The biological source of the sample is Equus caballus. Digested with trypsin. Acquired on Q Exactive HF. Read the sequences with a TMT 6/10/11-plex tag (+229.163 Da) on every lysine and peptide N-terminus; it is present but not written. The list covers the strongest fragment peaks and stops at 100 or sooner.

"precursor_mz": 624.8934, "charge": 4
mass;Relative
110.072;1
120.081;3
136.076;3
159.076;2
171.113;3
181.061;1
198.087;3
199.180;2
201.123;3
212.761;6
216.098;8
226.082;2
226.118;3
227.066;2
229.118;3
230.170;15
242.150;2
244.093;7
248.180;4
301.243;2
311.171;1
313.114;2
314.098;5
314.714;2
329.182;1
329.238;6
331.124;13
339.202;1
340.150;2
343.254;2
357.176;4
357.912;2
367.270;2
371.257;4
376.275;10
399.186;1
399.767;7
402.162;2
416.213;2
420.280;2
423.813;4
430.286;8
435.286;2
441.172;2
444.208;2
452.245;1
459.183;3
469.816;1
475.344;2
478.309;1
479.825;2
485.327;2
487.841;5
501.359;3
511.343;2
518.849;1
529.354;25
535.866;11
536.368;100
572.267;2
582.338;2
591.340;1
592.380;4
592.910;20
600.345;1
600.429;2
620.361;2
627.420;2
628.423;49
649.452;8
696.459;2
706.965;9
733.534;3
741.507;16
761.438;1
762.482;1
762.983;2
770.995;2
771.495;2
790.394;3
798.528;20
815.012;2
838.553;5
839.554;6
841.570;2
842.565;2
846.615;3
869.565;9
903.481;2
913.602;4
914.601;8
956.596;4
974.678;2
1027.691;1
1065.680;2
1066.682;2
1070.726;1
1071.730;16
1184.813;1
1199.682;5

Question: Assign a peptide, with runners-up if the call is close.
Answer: VTVVLGASQDIIPQLKK
Certainty: 0.99

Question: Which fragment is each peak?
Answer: 159.076 [internal AS], 171.113 [internal LG], 198.087 [internal SQ-H2O], 201.123 [internal TV], 216.098 [internal SQ], 226.118 [internal PQ], 229.118 [internal DI], 230.170 [tag ion], 242.150 [internal QL], 244.093 [internal QD], 301.243 [a(1)], 313.114 [internal SQD-H2O], 329.182 [internal LGAS], 329.238 [b(1)], 331.124 [internal SQD], 339.202 [internal IPQ], 357.176 [internal QDI], 357.912 [y(5)+++], 367.270 [y(2)++], 376.275 [y(1)], 402.162 [internal ASQD], 423.813 [y(3)++], 430.286 [b(2)], 444.208 [internal SQDI], 487.841 [y(4)++], 501.359 [a(3)], 511.343 [b(3)-H2O], 529.354 [b(3)], 536.368 [y(5)++], 592.910 [y(6)++], 600.429 [a(4)], 628.423 [b(4)], 649.452 [y(7)++], 696.459 [internal PQLK], 706.965 [y(8)++], 733.534 [y(2)], 741.507 [b(5)], 762.482 [y(9)-NH3++], 762.983 [y(9)-NH3++ iso1], 770.995 [y(9)++], 771.495 [y(9)++ iso1], 798.528 [b(6)], 841.570 [a(7)], 846.615 [y(3)], 869.565 [b(7)], 956.596 [b(8)], 974.678 [y(4)], 1071.730 [y(5)], 1184.813 [y(6)], 1199.682 [b(10)]

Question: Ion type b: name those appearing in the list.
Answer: b1, b2, b3, b4, b5, b6, b7, b8 and b10.